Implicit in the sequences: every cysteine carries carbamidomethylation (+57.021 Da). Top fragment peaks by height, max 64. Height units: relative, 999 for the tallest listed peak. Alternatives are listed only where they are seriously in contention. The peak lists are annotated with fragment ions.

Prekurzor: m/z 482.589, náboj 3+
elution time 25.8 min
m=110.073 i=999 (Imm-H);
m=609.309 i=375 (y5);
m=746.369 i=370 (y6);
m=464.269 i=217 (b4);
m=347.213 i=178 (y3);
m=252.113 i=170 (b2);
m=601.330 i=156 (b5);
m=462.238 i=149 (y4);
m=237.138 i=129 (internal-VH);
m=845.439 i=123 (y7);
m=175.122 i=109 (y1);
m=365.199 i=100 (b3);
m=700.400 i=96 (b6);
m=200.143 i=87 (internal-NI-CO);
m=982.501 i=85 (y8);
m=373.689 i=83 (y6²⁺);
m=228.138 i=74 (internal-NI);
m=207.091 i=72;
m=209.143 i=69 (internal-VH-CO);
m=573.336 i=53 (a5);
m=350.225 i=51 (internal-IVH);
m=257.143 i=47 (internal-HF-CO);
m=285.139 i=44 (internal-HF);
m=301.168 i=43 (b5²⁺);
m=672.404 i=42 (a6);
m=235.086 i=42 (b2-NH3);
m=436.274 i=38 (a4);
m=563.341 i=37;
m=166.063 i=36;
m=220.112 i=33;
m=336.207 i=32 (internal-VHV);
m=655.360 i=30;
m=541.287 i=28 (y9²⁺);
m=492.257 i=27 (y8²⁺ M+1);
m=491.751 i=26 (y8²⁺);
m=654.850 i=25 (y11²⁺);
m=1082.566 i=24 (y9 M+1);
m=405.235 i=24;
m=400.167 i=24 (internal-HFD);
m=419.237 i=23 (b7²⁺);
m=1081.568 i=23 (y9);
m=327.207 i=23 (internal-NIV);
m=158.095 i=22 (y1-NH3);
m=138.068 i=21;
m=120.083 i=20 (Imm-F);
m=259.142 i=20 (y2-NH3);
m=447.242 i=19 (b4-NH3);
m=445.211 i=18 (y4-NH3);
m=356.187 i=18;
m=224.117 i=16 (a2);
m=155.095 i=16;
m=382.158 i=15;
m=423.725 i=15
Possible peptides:
1. HNIVHVHFDATR	99%
Bond coverage: 10 of 11 | Order taken from the database: A10-T11

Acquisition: Taxonomy: Homo sapiens. For digestion, trypsin was used. Peptides were fragmented with HCD.